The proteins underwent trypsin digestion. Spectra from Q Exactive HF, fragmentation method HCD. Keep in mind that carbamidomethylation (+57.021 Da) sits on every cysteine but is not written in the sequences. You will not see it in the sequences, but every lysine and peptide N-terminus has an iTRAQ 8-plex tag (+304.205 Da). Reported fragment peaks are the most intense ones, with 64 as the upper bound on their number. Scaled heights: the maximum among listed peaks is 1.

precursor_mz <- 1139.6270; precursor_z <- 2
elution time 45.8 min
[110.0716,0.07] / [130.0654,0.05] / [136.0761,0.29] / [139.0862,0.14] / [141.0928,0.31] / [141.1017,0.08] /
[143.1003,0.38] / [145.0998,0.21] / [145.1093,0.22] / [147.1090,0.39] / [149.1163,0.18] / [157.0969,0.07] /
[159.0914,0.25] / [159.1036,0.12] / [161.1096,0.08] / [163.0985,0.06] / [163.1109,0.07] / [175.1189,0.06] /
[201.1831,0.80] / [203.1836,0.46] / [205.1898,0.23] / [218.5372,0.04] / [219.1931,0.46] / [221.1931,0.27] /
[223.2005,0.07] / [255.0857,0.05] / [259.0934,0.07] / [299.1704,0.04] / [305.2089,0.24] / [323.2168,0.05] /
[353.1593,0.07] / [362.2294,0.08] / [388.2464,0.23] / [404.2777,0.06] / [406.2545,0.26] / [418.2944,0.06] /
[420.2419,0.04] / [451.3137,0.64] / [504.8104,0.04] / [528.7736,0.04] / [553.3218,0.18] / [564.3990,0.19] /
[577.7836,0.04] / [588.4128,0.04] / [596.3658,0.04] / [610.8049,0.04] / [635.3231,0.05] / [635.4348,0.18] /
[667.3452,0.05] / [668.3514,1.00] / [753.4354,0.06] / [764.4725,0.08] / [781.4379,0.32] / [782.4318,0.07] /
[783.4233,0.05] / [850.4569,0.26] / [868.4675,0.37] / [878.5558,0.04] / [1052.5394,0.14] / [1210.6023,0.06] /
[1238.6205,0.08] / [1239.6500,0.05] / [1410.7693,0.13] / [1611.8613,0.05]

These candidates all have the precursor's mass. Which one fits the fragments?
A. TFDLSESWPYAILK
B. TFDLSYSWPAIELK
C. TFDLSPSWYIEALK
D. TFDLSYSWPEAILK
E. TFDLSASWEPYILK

Answer: C
Match counts for b and y ions: 8 for A, 8 for B, 12 for C, 8 for D and 8 for E.

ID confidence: confident
Marked peaks:
* 451.3137 = y1
* 564.3990 = y2
* 635.4348 = y3
* 764.4725 = y4
* 1410.7693 = y9
* 406.2545 = b1
* 553.3218 = b2
* 668.3514 = b3
* 781.4379 = b4
* 868.4675 = b5
* 1052.5394 = b7
* 1238.6205 = b8
* 850.4569 = b5-H2O
* 753.4354 = a4
* 136.0761 = imm(Y)
* 159.0914 = imm(W)
* 305.2089 = tag ion